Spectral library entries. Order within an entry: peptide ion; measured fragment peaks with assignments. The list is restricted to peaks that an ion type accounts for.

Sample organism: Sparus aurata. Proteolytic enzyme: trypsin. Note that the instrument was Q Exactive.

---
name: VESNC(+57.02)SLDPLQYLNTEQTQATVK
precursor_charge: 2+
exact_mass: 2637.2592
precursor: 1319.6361
mz: [229.12, 339.20, 418.27, 476.18, 546.32, 590.23, 647.37, 677.26, 904.47, 905.37, 1005.52, 1119.56, 1232.65, 1233.65, 1395.71, 1523.77, 1733.90, 1734.91, 1848.94]
intensity: [21, 19, 16, 16, 10, 14, 17, 13, 12, 35, 27, 24, 14, 18, 43, 21, 84, 100, 21]
assignment: ["b_2", "int. PLQ", "y_4", "int. C(+57.02)SLD", "y_5", "b_5", "y_6", "b_6", "y_8", "b_8", "y_9", "y_10", "y_11", "y_11 13C", "y_12", "y_13", "y_15", "y_15 13C", "y_16"]
Confidence: near certain, 99%

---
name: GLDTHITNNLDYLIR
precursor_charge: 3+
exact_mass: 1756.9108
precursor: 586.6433
mz: [136.07, 143.12, 158.09, 171.11, 175.12, 258.14, 271.17, 288.20, 354.14, 392.18, 401.28, 467.22, 496.25, 524.24, 564.35, 637.33, 679.37, 792.46, 852.42, 949.43, 966.46, 1104.57]
intensity: [75, 71, 7, 23, 42, 10, 11, 14, 17, 6, 22, 10, 9, 10, 69, 15, 100, 10, 12, 9, 21, 7]
assignment: ["Imm-Y", "a_2", "y_1-NH3", "b_2", "y_1", "a_3", "y_2-NH3", "y_2", "int. DTH", "int. LDY", "y_3", "int. LDTH", "a_5", "b_5", "y_4", "b_6", "y_5", "y_6", "b_8", "b_9-NH3", "b_9", "y_9-NH3"]
Confidence: near certain, 99%

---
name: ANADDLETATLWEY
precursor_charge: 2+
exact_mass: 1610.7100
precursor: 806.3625
mz: [136.08, 155.08, 158.09, 159.09, 169.06, 173.09, 182.08, 186.09, 187.14, 197.13, 201.12, 215.14, 229.12, 243.13, 257.12, 272.17, 288.13, 293.11, 300.17, 302.10, 311.12, 316.13, 355.12, 372.15, 401.22, 416.14, 429.21, 469.17, 470.15, 487.18, 497.20, 530.26, 583.23, 600.26, 712.27, 729.30, 812.34, 813.32, 830.35, 883.37, 901.38, 984.42, 1097.51]
intensity: [54, 4, 4, 100, 7, 4, 38, 25, 6, 4, 8, 9, 6, 7, 6, 6, 12, 80, 13, 6, 8, 39, 4, 5, 4, 6, 5, 4, 6, 6, 10, 5, 5, 7, 6, 10, 6, 4, 6, 4, 4, 14, 5]
assignment: ["Imm-Y", "int. TA-H2O", "a_2", "Imm-W", "b_2-NH3", "int. TA", "y_1", "b_2", "int. TL-CO", "int. TL-H2O", "int. DL-CO", "int. TL", "int. DL", "int. LE", "b_3", "int. LW-CO", "int. WE-CO", "y_2-H2O", "int. LW", "int. ADD", "y_2", "int. WE", "b_4-NH3", "b_4", "int. TLW", "int. NADD", "int. LWE", "b_5-H2O", "b_5-NH3", "b_5", "y_3", "int. TLWE", "b_6-NH3", "b_6", "b_7-NH3", "b_7", "b_8-H2O", "b_8-NH3", "b_8", "b_9-H2O", "b_9", "b_10-H2O", "b_11-H2O"]
Confidence: near certain, 99%